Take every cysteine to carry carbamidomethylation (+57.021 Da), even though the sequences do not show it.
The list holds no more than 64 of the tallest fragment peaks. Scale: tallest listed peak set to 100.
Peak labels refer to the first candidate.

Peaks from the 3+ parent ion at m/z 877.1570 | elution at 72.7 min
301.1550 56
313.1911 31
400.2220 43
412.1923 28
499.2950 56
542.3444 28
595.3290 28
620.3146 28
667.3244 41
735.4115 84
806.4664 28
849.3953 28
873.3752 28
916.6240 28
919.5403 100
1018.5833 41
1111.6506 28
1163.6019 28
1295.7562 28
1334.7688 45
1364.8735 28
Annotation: y7 735.41; y8 +A 806.47; y9 +L 919.54; b3 +TQA 301.16; b4 +V 400.22; b5 +V 499.30; b13 1295.76; b14-H2O 1334.77; int(LAQ) 313.19
Possible peptides:
  TQAVVLAQSNVALGQMVLAGLAYGVR - 90%
Modified residues: none | Elemental formula: C116H197N33O34S | Calculated monoisotopic mass: 2628.4421 Da | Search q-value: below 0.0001 | Protein: Solute carrier family 22 member 13 (Slc22a13, Q6A4L0) | Taxon: Mus musculus | Measured neutral mass: 2628.449 Da | Order not fixed by the main ion series: T1-A3, L6-L13, G14-V17, G20-R26

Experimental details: The specimen is from Mus musculus. Recorded for this sample: material: kidney. The protease used was trypsin. Run on TripleTOF 5600.